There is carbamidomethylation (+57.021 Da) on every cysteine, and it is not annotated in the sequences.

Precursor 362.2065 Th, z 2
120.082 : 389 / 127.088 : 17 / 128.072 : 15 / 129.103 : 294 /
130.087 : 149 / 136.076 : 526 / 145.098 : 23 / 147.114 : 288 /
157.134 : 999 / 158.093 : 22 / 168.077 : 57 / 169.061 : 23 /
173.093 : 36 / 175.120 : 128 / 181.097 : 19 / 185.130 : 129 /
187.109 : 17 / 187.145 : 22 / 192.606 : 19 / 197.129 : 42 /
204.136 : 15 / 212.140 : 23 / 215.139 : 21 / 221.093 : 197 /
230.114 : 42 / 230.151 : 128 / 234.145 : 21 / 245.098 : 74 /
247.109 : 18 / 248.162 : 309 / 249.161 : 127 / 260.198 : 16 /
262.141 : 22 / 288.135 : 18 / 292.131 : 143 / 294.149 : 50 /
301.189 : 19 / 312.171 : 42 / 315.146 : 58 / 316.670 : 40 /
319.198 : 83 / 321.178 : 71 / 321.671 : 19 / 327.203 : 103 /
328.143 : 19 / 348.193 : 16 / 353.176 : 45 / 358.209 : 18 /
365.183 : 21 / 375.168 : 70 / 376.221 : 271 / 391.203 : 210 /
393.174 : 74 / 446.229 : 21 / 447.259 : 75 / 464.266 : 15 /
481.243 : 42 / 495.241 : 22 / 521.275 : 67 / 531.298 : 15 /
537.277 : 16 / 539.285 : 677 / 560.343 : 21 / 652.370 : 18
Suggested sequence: AIYGATK
Certainty: very high, 99%
PTMs: none | Monoisotopic mass: 722.3963 Da | Precursor mass error: +3.0 ppm | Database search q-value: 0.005 | Neutral mass: 722.398 Da | Order not fixed by the main ion series: none
Fragment ions:
120.082 : 389 = ? / 127.088 : 17 = ? / 128.072 : 15 = ? / 129.103 : 294 = y1-H2O /
130.087 : 149 = y1-NH3 / 136.076 : 526 = imm. Y / 145.098 : 23 = int AT-CO / 147.114 : 288 = y1 /
157.134 : 999 = a2 / 158.093 : 22 = ? / 168.077 : 57 = ? / 169.061 : 23 = ? /
173.093 : 36 = int AT / 175.120 : 128 = ? / 181.097 : 19 = ? / 185.130 : 129 = b2 /
187.109 : 17 = ? / 187.145 : 22 = ? / 192.606 : 19 = ? / 197.129 : 42 = ? /
204.136 : 15 = ? / 212.140 : 23 = ? / 215.139 : 21 = ? / 221.093 : 197 = int YG /
230.114 : 42 = int GAT / 230.151 : 128 = y2-H2O / 234.145 : 21 = ? / 245.098 : 74 = ? /
247.109 : 18 = ? / 248.162 : 309 = y2 / 249.161 : 127 = ? / 260.198 : 16 = ? /
262.141 : 22 = ? / 288.135 : 18 = ? / 292.131 : 143 = int YGA / 294.149 : 50 = ? /
301.189 : 19 = y3-H2O / 312.171 : 42 = ? / 315.146 : 58 = ? / 316.670 : 40 = ? /
319.198 : 83 = y3 / 321.178 : 71 = ? / 321.671 : 19 = ? / 327.203 : 103 = ? /
328.143 : 19 = ? / 348.193 : 16 = b3 / 353.176 : 45 = ? / 358.209 : 18 = y4-H2O /
365.183 : 21 = ? / 375.168 : 70 = ? / 376.221 : 271 = y4 / 391.203 : 210 = ? /
393.174 : 74 = ? / 446.229 : 21 = ? / 447.259 : 75 = ? / 464.266 : 15 = ? /
481.243 : 42 = ? / 495.241 : 22 = ? / 521.275 : 67 = y5-H2O / 531.298 : 15 = ? /
537.277 : 16 = ? / 539.285 : 677 = y5 / 560.343 : 21 = ? / 652.370 : 18 = y6

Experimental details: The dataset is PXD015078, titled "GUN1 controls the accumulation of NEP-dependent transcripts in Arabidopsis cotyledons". Source organism: Arabidopsis thaliana. The sample: strain: Col-0; genotype: wild type; material: seedlings (cotyledons); treatment: none (no lincomycin); time: 6 days after sowing; extract: soluble protein fraction. Proteolysis: trypsin. Source instrument: Q Exactive.